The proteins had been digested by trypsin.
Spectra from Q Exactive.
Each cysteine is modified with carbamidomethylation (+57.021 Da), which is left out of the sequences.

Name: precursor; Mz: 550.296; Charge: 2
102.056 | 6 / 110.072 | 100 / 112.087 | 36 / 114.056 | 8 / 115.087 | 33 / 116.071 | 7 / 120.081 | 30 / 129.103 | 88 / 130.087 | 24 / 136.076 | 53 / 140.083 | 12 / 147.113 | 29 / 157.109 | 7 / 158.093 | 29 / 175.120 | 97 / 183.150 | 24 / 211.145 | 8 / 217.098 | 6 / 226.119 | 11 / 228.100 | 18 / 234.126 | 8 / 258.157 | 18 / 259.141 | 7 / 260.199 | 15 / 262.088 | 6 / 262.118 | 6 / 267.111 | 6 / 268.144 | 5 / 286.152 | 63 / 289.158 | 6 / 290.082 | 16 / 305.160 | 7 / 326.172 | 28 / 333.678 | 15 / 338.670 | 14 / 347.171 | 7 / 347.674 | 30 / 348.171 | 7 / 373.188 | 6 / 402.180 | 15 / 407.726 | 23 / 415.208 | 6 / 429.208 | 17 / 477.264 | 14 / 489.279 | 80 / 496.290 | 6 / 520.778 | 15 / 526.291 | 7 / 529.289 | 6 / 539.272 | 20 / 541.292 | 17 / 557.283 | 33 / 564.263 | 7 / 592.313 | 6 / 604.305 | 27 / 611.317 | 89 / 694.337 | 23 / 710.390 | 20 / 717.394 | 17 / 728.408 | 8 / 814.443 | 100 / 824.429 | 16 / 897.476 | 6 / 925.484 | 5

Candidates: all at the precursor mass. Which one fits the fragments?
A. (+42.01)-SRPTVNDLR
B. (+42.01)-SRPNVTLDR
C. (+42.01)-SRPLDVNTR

Answer C: (+42.01)-SRPLDVNTR.

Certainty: confident
Identified fragments: {"102.056": "a1+", "112.087": "imm R-NH3", "157.109": "y1-H2O+", "158.093": "y1-NH3+", "175.120": "y1+", "183.150": "int PL-CO", "211.145": "int PL", "258.157": "a2+", "259.141": "y2-NH3+", "268.144": "b2-H2O+", "286.152": "b2+", "326.172": "int PLD", "373.188": "y3-NH3+", "407.726": "y7++", "477.264": "y8-NH3++", "489.279": "y4+", "496.290": "b4+", "541.292": "precursor-H2O++", "604.305": "y5+", "611.317": "b5+", "710.390": "b6+", "717.394": "y6+", "814.443": "y7+", "824.429": "b7+", "897.476": "a8+", "925.484": "b8+"}